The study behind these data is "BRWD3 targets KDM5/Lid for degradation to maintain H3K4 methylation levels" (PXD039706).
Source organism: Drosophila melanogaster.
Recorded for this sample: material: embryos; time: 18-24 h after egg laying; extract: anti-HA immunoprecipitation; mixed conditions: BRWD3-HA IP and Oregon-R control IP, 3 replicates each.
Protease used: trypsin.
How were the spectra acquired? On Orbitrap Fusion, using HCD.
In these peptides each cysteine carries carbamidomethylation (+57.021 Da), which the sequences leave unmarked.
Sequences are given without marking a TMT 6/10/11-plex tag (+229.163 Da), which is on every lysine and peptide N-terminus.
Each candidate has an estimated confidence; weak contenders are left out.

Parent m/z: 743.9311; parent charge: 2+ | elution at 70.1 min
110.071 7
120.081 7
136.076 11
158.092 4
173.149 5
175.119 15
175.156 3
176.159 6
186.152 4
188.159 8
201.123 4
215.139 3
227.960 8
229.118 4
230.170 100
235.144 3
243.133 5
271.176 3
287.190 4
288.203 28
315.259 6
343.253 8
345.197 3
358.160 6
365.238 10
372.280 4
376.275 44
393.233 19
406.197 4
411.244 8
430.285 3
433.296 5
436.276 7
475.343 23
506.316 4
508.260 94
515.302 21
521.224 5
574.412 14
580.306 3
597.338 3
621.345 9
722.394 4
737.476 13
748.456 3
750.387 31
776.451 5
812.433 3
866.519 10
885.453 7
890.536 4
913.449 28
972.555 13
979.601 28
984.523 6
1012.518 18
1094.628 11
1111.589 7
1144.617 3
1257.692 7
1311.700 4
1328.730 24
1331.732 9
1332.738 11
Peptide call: YDLEYVVK
Estimated confidence: very strong, 99%
Calculated monoisotopic mass: 1485.8485 Da
Bonds covered: 7 of 7
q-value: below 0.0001
Order not shown by the fragments: none
Peak identities:
110.071 7 ?
120.081 7 ?
136.076 11 imm. Y
158.092 4 ?
173.149 5 ?
175.119 15 ?
175.156 3 ?
176.159 6 ?
186.152 4 ?
188.159 8 ?
201.123 4 internal DL-CO
215.139 3 internal LE-CO
227.960 8 ?
229.118 4 internal DL
230.170 100 whole tag
235.144 3 ?
243.133 5 internal LE
271.176 3 ?
287.190 4 ?
288.203 28 ?
315.259 6 ?
343.253 8 ?
345.197 3 ?
358.160 6 internal DLE
365.238 10 a1+
372.280 4 ?
376.275 44 y1+
393.233 19 b1+
406.197 4 internal LEY
411.244 8 ?
430.285 3 ?
433.296 5 ?
436.276 7 ?
475.343 23 y2+
506.316 4 ?
508.260 94 b2+
515.302 21 ?
521.224 5 internal DLEY
574.412 14 y3+
580.306 3 ?
597.338 3 ?
621.345 9 b3+
722.394 4 a4+
737.476 13 y4+
748.456 3 ?
750.387 31 b4+
776.451 5 ?
812.433 3 ?
866.519 10 y5+
885.453 7 a5+
890.536 4 ?
913.449 28 b5+
972.555 13 ?
979.601 28 y6+
984.523 6 a6+
1012.518 18 b6+
1094.628 11 y7+
1111.589 7 b7+
1144.617 3 ?
1257.692 7 ?
1311.700 4 ?
1328.730 24 ?
1331.732 9 ?
1332.738 11 ?